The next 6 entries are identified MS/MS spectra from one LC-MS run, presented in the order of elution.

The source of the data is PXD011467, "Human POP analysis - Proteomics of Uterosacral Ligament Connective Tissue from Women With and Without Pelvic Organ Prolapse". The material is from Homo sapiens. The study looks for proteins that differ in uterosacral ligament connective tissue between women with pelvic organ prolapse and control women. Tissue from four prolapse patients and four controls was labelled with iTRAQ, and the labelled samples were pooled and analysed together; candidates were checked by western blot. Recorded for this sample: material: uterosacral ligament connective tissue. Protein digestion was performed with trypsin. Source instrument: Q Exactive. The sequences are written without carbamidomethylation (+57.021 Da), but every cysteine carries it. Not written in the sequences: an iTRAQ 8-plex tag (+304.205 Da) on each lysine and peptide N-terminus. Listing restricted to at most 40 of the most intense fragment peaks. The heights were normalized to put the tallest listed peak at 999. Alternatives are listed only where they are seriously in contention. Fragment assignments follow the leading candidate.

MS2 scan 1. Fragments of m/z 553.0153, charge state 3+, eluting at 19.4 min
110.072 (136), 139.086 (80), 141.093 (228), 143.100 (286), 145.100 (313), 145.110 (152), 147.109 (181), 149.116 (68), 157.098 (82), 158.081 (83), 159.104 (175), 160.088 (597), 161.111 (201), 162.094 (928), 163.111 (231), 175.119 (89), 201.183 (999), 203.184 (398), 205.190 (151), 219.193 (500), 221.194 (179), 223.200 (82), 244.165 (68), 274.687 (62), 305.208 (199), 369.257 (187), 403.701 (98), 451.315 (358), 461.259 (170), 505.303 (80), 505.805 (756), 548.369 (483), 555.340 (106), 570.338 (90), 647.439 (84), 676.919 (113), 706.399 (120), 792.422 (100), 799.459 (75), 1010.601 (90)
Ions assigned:
- y1 +K, 451.32
- y2 +P, 548.37
- y2²⁺, 274.69
- y3 +V, 647.44
- b1²⁺ +K, 369.26
- b4 +GTD, 1010.60
- b4²⁺, 505.81
- b5²⁺ +V, 555.34
- tag ion, 305.21
Top hit: KGTDVPK (confidence 98%)

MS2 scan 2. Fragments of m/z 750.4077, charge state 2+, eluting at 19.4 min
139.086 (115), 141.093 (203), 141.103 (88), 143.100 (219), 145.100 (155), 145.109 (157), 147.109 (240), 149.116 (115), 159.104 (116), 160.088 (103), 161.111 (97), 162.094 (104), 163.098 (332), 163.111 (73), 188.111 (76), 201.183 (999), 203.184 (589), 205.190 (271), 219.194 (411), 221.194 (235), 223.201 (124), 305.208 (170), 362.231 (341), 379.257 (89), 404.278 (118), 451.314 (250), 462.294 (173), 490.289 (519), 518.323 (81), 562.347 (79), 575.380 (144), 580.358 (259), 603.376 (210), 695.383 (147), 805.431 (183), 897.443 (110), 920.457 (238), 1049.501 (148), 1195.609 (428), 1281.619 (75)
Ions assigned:
- y1 +K, 451.31
- y2 +E, 580.36
- y3 +D, 695.38
- y5 +SD, 897.44
- b1 +G, 362.23
- b2 +Q, 490.29
- b3 +L, 603.38
- b5 +SD, 805.43
- b6 +D, 920.46
- b7 +E, 1049.50
- y2-H2O, 562.35
- a2, 462.29
- a3, 575.38
- tag ion, 305.21
Top hit: GQLSDDEK (confidence 99%)
Species: Homo sapiens

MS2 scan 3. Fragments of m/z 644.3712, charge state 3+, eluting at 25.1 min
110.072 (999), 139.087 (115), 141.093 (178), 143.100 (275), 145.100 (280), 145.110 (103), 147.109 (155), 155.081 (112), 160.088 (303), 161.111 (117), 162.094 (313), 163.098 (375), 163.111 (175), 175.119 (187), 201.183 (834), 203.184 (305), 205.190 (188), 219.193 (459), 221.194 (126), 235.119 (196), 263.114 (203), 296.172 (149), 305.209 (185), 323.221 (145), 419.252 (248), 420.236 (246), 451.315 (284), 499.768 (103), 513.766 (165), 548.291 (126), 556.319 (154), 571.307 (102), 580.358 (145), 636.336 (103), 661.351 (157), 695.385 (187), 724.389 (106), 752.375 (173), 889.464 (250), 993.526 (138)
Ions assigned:
- y1 +K, 451.32
- y2 +E, 580.36
- b1 +D, 420.24
- b4²⁺ +KCE, 571.31
Top hit: DKCEPLEK (confidence 90%)

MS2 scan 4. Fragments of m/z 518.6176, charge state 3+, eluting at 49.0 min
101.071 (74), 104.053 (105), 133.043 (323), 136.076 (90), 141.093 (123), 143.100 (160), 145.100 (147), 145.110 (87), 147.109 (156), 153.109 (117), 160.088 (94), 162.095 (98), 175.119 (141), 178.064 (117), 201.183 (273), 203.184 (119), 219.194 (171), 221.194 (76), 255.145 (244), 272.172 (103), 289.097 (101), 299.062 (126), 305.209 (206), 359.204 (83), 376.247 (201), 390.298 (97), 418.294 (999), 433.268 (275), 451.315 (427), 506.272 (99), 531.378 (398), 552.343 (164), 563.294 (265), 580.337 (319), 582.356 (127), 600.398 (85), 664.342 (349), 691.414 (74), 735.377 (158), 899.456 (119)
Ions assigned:
- y1 +R, 175.12
- y2 +P, 272.17
- y3 +S, 359.20
- y4 +F, 506.27
- y5 +G, 563.29
- y6 +T, 664.34
- y7 +A, 735.38
- b1 +L, 418.29
- b2 +I, 531.38
- b3 +C, 691.41
- y2-NH3, 255.15
- a1, 390.30
- int CQ, 289.10
- immonium Q, 101.07
- immonium C(cam), 133.04
Top hit: LICQATGFSPR (confidence 99%)

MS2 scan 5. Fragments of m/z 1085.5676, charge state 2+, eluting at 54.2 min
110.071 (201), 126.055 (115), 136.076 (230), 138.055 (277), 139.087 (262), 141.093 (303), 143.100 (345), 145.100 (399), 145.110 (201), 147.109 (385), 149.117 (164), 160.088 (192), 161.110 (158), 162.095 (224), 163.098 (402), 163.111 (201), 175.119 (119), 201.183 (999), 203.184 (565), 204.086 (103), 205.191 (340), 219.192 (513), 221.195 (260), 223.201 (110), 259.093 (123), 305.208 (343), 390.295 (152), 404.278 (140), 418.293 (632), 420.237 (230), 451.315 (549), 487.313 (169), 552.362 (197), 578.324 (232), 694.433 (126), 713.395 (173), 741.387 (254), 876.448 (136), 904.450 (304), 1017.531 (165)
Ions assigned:
- y1 +K, 451.32
- y2 +T, 552.36
- y4 +AA, 694.43
- b1 +L, 418.29
- b2 +C, 578.32
- b3 +Y, 741.39
- b4 +Y, 904.45
- b5 +I, 1017.53
- a1, 390.30
- a3, 713.40
- a4, 876.45
- immonium Y, 136.08
- tag ion, 305.21
Top hit: LCYYIGATDDAATK (confidence 99%)
Species: Homo sapiens

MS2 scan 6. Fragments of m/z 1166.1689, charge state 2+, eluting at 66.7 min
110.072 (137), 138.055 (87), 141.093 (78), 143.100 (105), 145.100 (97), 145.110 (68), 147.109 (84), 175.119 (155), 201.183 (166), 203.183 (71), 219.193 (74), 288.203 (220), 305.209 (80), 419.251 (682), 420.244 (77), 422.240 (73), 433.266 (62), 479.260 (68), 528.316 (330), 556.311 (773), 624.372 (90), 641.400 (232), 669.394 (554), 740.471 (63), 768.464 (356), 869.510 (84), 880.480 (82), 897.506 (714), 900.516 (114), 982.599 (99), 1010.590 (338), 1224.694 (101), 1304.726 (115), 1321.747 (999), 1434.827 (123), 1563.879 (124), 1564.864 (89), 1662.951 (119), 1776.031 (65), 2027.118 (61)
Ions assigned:
- y1 +R, 175.12
- y2 +L, 288.20
- y8, 900.52
- y11 +PNL, 1224.69
- y12 +P, 1321.75
- y13 +I, 1434.83
- y14 +E, 1563.88
- y15 +V, 1662.95
- y16 +L, 1776.03
- b1 +N, 419.25
- b2 +H, 556.31
- b3 +L, 669.39
- b4 +V, 768.46
- b5 +E, 897.51
- b6 +I, 1010.59
- y12-NH3, 1304.73
- b5-NH3, 880.48
- b16-NH3, 2027.12
- a2, 528.32
- a3, 641.40
- a4, 740.47
- a5, 869.51
- a6, 982.60
- int IPPN, 422.24
- int HLVE, 479.26
- immonium H, 110.07
Top hit: NHLVEIPPNLPSSLVELR (confidence 99%)
Species: Homo sapiens